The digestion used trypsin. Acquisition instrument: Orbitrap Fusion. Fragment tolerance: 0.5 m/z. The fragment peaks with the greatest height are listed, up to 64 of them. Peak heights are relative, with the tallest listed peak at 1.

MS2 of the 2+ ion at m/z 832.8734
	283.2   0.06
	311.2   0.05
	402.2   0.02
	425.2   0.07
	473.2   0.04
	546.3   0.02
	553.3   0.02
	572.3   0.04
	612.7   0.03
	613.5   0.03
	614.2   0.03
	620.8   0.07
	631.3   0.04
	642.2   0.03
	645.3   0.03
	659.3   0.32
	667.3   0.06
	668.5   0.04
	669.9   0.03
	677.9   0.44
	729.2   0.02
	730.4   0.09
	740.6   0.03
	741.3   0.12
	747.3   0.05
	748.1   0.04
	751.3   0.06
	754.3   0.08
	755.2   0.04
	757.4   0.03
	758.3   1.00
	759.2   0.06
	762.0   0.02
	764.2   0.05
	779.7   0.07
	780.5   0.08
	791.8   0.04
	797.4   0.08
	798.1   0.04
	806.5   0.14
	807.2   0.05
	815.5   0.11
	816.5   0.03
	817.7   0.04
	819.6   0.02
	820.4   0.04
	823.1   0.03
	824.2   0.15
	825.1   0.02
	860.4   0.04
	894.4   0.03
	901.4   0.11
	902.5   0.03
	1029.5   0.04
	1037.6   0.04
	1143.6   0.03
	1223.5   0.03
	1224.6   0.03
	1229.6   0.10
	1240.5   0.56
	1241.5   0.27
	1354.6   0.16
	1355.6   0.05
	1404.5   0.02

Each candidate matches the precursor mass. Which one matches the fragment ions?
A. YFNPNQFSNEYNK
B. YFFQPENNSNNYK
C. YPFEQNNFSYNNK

Best fit: A

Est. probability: 0.99
Peak assignments:
m/z 553.3: y4
m/z 667.3: y5
m/z 754.3: y6
m/z 901.4: y7
m/z 1029.5: y8
m/z 1143.6: y9
m/z 572.3: y9^2
m/z 1240.5: y10
m/z 620.8: y10^2
m/z 1354.6: y11
m/z 677.9: y11^2
m/z 751.3: y12^2
m/z 311.2: b2
m/z 425.2: b3
m/z 764.2: b6
m/z 1404.5: b11
m/z 747.3: b6-17
m/z 894.4: b7-17
m/z 1224.6: b10-17
m/z 283.2: a2
m/z 755.2: y6 M+1
m/z 902.5: y7 M+1
m/z 1355.6: y11 M+1